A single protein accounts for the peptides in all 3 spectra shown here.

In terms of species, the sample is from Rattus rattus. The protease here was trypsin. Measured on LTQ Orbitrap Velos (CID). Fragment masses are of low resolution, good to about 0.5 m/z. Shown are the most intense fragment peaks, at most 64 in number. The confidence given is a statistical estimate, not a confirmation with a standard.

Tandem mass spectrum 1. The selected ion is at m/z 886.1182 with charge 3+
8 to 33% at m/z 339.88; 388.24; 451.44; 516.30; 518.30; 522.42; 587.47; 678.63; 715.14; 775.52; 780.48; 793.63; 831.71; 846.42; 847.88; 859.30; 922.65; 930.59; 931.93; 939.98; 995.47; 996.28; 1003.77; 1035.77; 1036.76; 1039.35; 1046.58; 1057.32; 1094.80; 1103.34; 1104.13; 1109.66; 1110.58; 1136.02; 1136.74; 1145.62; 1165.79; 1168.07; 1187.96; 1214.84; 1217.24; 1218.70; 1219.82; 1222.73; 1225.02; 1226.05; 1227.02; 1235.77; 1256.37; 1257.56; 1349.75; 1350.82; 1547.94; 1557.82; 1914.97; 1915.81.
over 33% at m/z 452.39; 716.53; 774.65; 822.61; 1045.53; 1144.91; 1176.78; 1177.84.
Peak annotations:
451.44	y1
522.42	y2
678.63	y3
339.88	y3²⁺
793.63	y4
922.65	y5
1035.77	y6
1235.77	y8
1349.75	y9
1547.94	y11
774.65	y11²⁺
831.71	y12²⁺
1003.77	y15²⁺
1039.35	y16²⁺
1103.34	y17²⁺
452.39	b1
780.48	b4
995.47	b6
1109.66	b7
1218.70	y8-NH3
822.61	y12-H2O²⁺
859.30	b13-H2O²⁺
1110.58	b7 M+1
1350.82	y9 M+1
Peptide: [iTRAQ8plex]-M[Oxidation]QAESQNPTNAELEDRAK[iTRAQ8plex] - 0.99

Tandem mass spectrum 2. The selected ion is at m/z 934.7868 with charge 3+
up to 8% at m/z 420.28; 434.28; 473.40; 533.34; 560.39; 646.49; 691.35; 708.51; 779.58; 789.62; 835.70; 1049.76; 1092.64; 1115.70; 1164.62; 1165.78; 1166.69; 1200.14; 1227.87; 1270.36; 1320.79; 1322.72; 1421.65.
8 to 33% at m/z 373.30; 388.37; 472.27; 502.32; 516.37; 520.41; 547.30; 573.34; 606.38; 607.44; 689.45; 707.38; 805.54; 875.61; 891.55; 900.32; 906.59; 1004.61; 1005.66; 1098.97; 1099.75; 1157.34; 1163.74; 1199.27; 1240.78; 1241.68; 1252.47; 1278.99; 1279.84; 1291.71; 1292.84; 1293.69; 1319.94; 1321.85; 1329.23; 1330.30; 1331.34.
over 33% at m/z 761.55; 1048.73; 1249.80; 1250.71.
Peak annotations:
472.27	y4
573.34	y5
1005.66	y6
1092.64	y7
691.35	y9²⁺
900.32	y12²⁺
1048.73	y15²⁺
1098.97	y16²⁺
1163.74	y17²⁺
1199.27	y18²⁺
606.38	b3
707.38	b4
875.61	b6
1004.61	b7
1164.62	b8
1421.65	b10
1115.70	b14²⁺
689.45	b4-H2O
1270.36	b17-H2O²⁺
547.30	y11³⁺ or y7²⁺
473.40	y4 M+1
607.44	b3 M+1
708.51	b4 M+1
Peptide: [iTRAQ8plex]-TAETPAEC[Carbamidomethyl]QEEC[Carbamidomethyl]SK[iTRAQ8plex]TPEAR - 0.99

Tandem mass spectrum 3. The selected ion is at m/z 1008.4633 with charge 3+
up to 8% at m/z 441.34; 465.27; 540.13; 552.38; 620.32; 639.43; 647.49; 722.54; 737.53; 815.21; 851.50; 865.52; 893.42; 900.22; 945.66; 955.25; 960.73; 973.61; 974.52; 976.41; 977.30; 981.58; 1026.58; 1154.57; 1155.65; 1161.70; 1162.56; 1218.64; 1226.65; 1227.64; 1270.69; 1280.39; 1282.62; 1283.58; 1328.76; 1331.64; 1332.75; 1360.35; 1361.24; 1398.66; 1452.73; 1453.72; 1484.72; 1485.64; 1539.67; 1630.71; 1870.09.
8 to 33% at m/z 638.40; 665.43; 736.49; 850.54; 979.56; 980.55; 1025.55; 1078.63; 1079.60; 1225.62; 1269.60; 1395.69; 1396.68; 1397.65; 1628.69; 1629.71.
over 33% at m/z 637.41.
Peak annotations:
441.34	y3
637.41	y5
736.49	y6
865.52	y7
1025.55	y8
1154.57	y9
1269.60	y10
1397.65	y11
1484.72	y12
1628.69	y14
815.21	y14²⁺
900.22	y16²⁺
973.61	y17²⁺
1280.39	y23²⁺
465.27	b1
552.38	b2
665.43	b3
722.54	b4
850.54	b5
979.56	b6
1078.63	b7
1225.62	b8
1282.62	b9
1395.69	b10
1452.73	b11
1539.67	b12
620.32	y5-NH3
647.49	b3-H2O
638.40	y5 M+1
737.53	y6 M+1
851.50	b5 M+1
980.55	b6 M+1
1026.58	y8 M+1
1079.60	b7 M+1
1155.65	y9 M+1
1226.65	b8 M+1
1270.69	y10 M+1
1396.68	b10 M+1
1398.66	y11 M+1
1453.72	b11 M+1
1485.64	y12 M+1
1629.71	y14 M+1
Peptide: [iTRAQ8plex]-C[Carbamidomethyl]SLGQEVM[Oxidation]GIGSSQDEC[Carbamidomethyl]EVPVHER - 0.99

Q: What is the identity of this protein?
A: Tankyrase 1 binding protein 1 (Tnks1bp1, D3ZF26, Rattus norvegicus).